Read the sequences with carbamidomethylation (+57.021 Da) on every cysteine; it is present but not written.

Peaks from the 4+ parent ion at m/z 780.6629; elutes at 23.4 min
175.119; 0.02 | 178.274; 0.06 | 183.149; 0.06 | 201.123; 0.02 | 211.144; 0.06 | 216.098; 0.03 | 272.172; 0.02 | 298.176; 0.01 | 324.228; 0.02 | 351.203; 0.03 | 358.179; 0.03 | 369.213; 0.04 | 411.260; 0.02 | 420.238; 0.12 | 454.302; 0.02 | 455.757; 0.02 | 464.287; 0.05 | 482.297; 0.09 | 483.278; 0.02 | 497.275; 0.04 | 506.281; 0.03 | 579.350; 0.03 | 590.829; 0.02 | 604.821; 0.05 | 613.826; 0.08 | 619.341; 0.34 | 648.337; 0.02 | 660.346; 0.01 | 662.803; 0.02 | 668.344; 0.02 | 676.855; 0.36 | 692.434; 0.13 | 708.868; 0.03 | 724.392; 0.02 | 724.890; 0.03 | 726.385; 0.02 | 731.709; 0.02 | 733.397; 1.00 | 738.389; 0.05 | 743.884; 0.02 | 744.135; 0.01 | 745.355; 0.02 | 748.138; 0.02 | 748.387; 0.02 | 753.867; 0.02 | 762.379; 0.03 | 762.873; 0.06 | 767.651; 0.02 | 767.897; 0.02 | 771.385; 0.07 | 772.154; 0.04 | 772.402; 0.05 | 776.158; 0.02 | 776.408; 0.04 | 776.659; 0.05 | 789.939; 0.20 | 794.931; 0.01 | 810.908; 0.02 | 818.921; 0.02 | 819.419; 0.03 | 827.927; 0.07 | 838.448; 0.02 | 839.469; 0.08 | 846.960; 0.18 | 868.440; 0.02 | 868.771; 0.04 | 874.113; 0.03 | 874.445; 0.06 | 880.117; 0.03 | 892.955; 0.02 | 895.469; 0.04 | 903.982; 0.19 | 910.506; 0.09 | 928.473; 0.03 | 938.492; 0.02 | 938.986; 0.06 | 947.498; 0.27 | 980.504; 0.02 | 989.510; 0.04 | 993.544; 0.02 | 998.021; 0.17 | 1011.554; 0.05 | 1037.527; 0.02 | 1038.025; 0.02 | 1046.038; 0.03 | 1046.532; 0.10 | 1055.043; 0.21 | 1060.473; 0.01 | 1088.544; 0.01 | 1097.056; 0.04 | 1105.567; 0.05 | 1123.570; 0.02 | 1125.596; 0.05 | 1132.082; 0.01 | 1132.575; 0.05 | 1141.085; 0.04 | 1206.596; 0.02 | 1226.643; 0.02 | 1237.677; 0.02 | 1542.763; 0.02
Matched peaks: 175.119 -> y1; 183.149 -> a2; 201.123 -> int. LS; 211.144 -> b2; 216.098 -> int. TN; 272.172 -> y2; 298.176 -> int. PLS; 324.228 -> b3; 358.179 -> int. PLM(+15.99); 369.213 -> int. PLSA; 411.260 -> b4; 454.302 -> a5; 464.287 -> b5-H2O; 482.297 -> b5; 579.350 -> b6; 590.829 -> y11 2+; 619.341 -> y12 2+; 668.344 -> y13-NH3 2+; 676.855 -> y13 2+; 692.434 -> b7; 724.392 -> y14-H2O 2+; 724.890 -> y14-NH3 2+; 733.397 -> y14 2+; 776.158 -> precursor-H2O 4+; 776.408 -> precursor-NH3 4+; 776.659 -> precursor-NH3 4+ 13C; 789.939 -> y15 2+; 838.448 -> y16-NH3 2+; 839.469 -> b8; 846.960 -> y16 2+; 880.117 -> y25 3+; 895.469 -> y17-NH3 2+; 903.982 -> y17 2+; 910.506 -> b9; 938.492 -> y18-H2O 2+; 938.986 -> y18-NH3 2+; 947.498 -> y18 2+; 989.510 -> y19-NH3 2+; 993.544 -> b10-H2O; 998.021 -> y19 2+; 1011.554 -> b10; 1046.038 -> y20-H2O 2+; 1046.532 -> y20-NH3 2+; 1055.043 -> y20 2+; 1097.056 -> y21-NH3 2+; 1105.567 -> y21 2+; 1125.596 -> b11; 1132.082 -> y22-H2O 2+; 1132.575 -> y22-NH3 2+; 1141.085 -> y22 2+; 1226.643 -> b12; 1237.677 -> y12
Suggested sequence: IPLSAPLM(+15.99)ATNTSNNILDGGGTSISIHRPR (65%); else PILSAPLM(+15.99)ATNTSNNILDGGGTSISIHRPR (30%)
Measured neutral mass: 3118.622 Da

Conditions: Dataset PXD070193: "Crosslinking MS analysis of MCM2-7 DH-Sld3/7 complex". Sample from Saccharomyces cerevisiae. Sample details: run type: fraction series; material: purified MCM2-7 double hexamer-Sld3/Sld7 protein complex; treatment: BS3 crosslinking; dose: 5 mM BS3; extract: tryptic peptides, size exclusion enriched crosslinked peptides; fraction: SEC fraction 6. Proteins were digested with trypsin. The instrument in this experiment was Orbitrap Fusion Lumos.